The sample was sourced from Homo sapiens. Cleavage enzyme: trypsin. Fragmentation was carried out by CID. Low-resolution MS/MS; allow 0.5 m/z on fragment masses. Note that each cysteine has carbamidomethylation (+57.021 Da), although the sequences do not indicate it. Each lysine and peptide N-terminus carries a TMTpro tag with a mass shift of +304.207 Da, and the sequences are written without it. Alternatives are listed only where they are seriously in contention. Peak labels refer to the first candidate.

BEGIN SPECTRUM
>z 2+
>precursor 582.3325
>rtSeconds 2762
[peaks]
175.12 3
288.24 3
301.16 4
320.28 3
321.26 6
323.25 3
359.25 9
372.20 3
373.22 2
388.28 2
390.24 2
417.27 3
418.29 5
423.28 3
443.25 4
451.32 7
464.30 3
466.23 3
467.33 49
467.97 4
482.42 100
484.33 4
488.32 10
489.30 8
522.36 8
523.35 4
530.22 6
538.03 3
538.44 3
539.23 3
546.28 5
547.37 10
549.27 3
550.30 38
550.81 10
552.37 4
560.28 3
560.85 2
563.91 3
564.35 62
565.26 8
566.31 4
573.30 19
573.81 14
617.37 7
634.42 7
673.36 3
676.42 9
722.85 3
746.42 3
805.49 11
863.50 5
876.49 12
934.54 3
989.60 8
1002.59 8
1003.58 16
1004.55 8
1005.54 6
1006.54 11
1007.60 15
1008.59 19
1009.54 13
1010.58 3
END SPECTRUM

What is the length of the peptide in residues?
Residues: 7.

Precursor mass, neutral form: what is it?
1162.650 Da [(m/z − 1.00728) × 2].

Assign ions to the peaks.
175.12: y1+ +R, 288.24: y2+ +L, 359.25: y3+ +A, 488.32: y4+ +E, 617.37: y5+ +E, 746.42: y6+ +E, 418.29: b1+ +L, 547.37: b2+ +E, 676.42: b3+ +E, 805.49: b4+ +E, 876.49: b5+ +A, 989.60: b6+ +L, 390.24: a1+, 573.30: p-H2O++

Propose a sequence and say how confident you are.
LEEEALR 0.99

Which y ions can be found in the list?
y1, y2, y3, y4, y5 and y6.

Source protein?
Coiled-coil domain-containing protein 12 (CCDC12, Q8WUD4), residues 11 to 17.

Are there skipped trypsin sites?
None.

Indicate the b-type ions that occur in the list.
b1, b2, b3, b4, b5 and b6.